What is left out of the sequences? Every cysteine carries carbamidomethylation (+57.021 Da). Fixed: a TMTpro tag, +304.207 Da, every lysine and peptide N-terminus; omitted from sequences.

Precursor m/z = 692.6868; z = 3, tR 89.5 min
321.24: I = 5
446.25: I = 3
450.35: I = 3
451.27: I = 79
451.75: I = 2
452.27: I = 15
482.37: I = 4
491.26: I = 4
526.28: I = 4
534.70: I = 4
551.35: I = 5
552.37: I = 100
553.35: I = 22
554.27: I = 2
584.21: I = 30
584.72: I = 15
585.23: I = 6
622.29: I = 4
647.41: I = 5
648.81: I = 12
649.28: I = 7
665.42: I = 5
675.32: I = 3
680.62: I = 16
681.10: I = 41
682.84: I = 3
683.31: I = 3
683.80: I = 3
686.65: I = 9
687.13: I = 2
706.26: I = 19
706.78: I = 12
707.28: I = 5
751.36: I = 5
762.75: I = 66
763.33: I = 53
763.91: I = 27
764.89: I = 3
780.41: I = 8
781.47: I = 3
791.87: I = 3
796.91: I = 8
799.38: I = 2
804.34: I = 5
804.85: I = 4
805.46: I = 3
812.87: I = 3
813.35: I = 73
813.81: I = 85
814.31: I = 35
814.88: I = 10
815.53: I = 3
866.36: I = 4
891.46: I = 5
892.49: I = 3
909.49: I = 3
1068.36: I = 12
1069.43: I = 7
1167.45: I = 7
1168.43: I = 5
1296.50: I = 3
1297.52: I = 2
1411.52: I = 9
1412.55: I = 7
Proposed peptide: WMEDSDVEDLTK - 0.99
Calculated mass: 2075.0378 Da
Precursor error: +0.4 ppm
Explained intensity: 58%
Backbone bonds with an ion: 10 of 11
From protein: Legumain (LGMN, G7MZ11)
Observed mass: 2075.039 Da
Residues whose order the peaks leave open: S5-D6
Fragment matches: y1 at 451.27 | y2 at 552.37 | y3 at 665.42 | y4 at 780.41 | y5 at 909.49 | b1 at 491.26 | b2 at 622.29 | b3 at 751.36 | b4 at 866.36 | b6 at 1068.36 | b6 2+ at 534.70 | b7 at 1167.45 | b7 2+ at 584.21 | b8 at 1296.50 | b8 2+ at 648.81 | b9 at 1411.52 | b9 2+ at 706.26 | b10 2+ at 762.75 | b11 2+ at 813.81 | y3-H2O at 647.41 | y5-H2O at 891.46 | b11-H2O 2+ at 804.34 | prec-H2O 3+ at 686.65 | y2 isotope at 553.35 | y4 isotope at 781.47 | b6 isotope at 1069.43 | b7 isotope at 1168.43 | b8 isotope at 1297.52 | b9 isotope at 1412.55

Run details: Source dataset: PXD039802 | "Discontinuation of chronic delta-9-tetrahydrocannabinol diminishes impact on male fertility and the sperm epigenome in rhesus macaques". The sample material stems from Macaca mulatta. Experimental condition: run type: fraction series; material: seminal fluid; mixed conditions: pre-THC, moderate THC, heavy THC and post-discontinuation samples plus pooled reference. The proteins were cleaved with trypsin. The mass spectrometer was Orbitrap Fusion. MS2 resolution: low (0.5 m/z tolerance).